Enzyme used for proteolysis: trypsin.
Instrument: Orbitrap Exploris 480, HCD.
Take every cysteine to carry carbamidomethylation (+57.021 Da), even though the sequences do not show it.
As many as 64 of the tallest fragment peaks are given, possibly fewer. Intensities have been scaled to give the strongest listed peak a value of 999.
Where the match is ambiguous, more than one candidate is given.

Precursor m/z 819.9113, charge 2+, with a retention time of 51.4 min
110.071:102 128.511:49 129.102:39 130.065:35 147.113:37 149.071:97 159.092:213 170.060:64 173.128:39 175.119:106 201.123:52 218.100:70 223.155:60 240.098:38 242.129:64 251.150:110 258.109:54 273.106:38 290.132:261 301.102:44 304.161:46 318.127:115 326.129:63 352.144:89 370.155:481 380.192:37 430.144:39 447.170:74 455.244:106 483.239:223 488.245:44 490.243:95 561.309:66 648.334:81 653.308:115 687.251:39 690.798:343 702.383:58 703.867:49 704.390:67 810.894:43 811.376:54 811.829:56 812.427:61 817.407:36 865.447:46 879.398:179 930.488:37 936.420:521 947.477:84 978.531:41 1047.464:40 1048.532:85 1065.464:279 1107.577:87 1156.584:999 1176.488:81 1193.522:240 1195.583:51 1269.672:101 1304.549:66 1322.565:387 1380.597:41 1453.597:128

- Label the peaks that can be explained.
  1156.584: y10
370.155: b3
483.239: b4
455.244: a4
175.119: y1
110.071: H immonium
1269.672: y11
352.144: b3-H2O
702.383: y6
703.867: y12²⁺
304.161: y2
488.245: y4
930.488: y8
817.407: y7

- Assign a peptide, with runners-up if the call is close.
  MTHLPELDTLPSER [99%]
Probable second peptide in the scan: WMEQEGPEYWER, 2+, precursor 820.34. Ions: b2 318.127, b3 447.170, y3 490.243, y4 653.308, y6 879.398, y7 936.420, y8 1065.464, y9 1193.522, y10 1322.565, y11 1453.597